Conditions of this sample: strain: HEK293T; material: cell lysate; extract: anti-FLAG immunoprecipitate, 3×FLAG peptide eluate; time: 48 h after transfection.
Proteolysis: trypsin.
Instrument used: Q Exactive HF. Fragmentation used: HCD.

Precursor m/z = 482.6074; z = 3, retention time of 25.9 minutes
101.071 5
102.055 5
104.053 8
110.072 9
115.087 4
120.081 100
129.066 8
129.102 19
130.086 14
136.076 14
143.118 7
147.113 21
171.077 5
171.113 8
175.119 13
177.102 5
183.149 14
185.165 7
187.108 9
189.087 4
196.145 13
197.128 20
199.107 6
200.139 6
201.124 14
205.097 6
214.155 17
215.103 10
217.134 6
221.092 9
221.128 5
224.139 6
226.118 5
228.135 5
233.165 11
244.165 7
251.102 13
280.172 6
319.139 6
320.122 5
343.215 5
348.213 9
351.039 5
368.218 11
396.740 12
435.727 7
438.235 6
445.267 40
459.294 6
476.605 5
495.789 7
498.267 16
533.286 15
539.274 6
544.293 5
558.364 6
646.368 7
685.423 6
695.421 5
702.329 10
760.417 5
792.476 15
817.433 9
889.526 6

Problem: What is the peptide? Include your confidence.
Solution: QIVDTPPHVAAGLK
How sure: 99%

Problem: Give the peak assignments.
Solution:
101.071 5 a1
102.055 5 none
104.053 8 none
110.072 9 imm. H
115.087 4 none
120.081 100 none
129.066 8 none
129.102 19 y1-H2O
130.086 14 y1-NH3
136.076 14 none
143.118 7 none
147.113 21 y1
171.077 5 none
171.113 8 none
175.119 13 none
177.102 5 none
183.149 14 none
185.165 7 none
187.108 9 none
189.087 4 none
196.145 13 none
197.128 20 none
199.107 6 none
200.139 6 none
201.124 14 none
205.097 6 none
214.155 17 a2
215.103 10 none
217.134 6 none
221.092 9 none
221.128 5 none
224.139 6 b2-H2O
226.118 5 none
228.135 5 none
233.165 11 none
244.165 7 none
251.102 13 none
280.172 6 none
319.139 6 none
320.122 5 none
343.215 5 none
348.213 9 y7(2+)
351.039 5 none
368.218 11 none
396.740 12 y8(2+)
435.727 7 b8-H2O(2+)
438.235 6 b4-H2O
445.267 40 y9(2+)
459.294 6 y5
476.605 5 parent-H2O(3+)
495.789 7 y10(2+)
498.267 16 none
533.286 15 int PHVAAG
539.274 6 none
544.293 5 y11-H2O(2+)
558.364 6 y6
646.368 7 none
685.423 6 none
695.421 5 y7
702.329 10 none
760.417 5 none
792.476 15 y8
817.433 9 none
889.526 6 y9

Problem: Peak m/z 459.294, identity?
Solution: m/z 459.294 = y5; the last 5 residues (AAGLK), charge 1+.

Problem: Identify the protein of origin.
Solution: Splicing factor 45 (RBM17, Q96I25), residues 67 to 80.

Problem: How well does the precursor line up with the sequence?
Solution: From the calculated m/z, 482.6085, an error of -2.4 ppm follows.